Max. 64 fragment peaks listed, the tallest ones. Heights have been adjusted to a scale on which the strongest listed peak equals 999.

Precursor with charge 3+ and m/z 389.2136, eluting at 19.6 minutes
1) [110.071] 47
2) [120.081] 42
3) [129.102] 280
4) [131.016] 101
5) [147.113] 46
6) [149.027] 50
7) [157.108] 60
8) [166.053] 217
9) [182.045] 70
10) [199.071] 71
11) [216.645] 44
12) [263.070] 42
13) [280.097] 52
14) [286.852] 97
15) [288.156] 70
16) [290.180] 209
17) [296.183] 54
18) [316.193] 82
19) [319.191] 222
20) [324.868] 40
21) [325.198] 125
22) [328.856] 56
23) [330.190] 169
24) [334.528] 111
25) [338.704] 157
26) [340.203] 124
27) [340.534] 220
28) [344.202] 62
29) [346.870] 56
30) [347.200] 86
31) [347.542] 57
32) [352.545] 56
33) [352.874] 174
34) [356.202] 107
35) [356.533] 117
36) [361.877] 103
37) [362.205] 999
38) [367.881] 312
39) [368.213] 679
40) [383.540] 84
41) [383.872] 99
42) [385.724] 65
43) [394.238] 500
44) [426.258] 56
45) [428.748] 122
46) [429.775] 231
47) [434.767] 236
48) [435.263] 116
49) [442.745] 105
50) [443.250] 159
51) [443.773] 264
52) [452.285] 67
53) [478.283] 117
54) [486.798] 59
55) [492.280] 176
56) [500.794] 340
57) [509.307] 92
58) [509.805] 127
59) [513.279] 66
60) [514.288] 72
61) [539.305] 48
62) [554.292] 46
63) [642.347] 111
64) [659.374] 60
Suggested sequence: RRFAQKVNM(ox) (0.99)
Modified residues: oxidation on M9 | Calculated mass: 1164.6186 Da | Precursor mass error: +0.3 ppm | Source protein: PR domain zinc finger protein 15 (PRDM15, P57071) | Position in protein: 781-789 | Stretches of unproven order: F3-Q5
Assigned peaks: 394.238 b6^2 | 500.794 b8^2 | 367.881 prec-CH4SO^3 | 443.773 b7^2 | 434.767 b7-H2O^2 | 166.053 y1 | 492.280 b8-NH3^2 | 330.190 b5^2 | 443.250 b3-NH3 | 435.263 b7-NH3^2 | 642.347 b5-NH3 | 383.872 prec-NH3^3 M+1 | 383.540 prec-NH3^3 | 514.288 b4-NH3 | 385.724 b6-NH3^2 | 157.108 b2^2 | 659.374 b5 | 296.183 b2-NH3 | 280.097 y2 | 120.081 immonium F | 263.070 y2-NH3

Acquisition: The sample comes from Homo sapiens. Conditions of this sample: extract: HLA-I bound peptides (immunoprecipitation). No protease step here; the peptides were measured undigested. MS2 spectra: HCD, acquired on Orbitrap Fusion Lumos.